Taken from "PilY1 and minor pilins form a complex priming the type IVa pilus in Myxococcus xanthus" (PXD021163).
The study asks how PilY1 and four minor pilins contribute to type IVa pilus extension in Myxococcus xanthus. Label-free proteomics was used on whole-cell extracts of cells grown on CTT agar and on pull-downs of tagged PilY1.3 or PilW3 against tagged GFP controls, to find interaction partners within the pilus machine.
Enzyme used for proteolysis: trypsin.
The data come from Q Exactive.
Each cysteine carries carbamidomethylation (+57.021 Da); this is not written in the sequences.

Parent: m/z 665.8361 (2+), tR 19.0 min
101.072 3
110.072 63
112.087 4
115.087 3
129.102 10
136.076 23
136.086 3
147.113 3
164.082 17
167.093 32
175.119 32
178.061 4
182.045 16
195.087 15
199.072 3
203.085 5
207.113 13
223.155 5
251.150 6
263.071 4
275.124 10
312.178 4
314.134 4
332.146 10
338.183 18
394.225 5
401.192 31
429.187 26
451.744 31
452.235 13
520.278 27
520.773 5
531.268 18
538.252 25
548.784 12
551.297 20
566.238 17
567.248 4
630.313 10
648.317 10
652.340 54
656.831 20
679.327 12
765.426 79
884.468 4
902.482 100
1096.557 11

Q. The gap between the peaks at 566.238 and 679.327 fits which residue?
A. The residue matching the gap of 113.089 is leucine or isoleucine (L/I), residue mass 113.084.

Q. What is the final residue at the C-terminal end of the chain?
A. R (arginine).

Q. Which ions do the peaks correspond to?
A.
175.119 y1 +R
338.183 y2 +Y
551.297 y4 +VN
652.340 y5 +T
765.426 y6 +I
902.482 y7 +H
451.744 y7++
520.278 y8++ +H
1096.557 y9 +G
548.784 y9++
630.313 y10++ +Y
429.187 b4
566.238 b5 +H
679.327 b6 +I
884.468 y7-H2O
207.113 a2
401.192 a4
538.252 a5
656.831 p-H2O++
167.093 int GH-CO
195.087 int GH
223.155 int HI-CO
251.150 int HI
275.124 int HH
332.146 int GHH
110.072 H immonium
112.087 R-NH3 immonium
136.076 Y immonium

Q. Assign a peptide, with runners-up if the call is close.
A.
* AYGHHITVNYR (prob. 99%)

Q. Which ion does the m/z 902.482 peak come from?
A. The peak at m/z 902.482 comes from y7, that is, the last 7 residues (HITVNYR), charge 1+.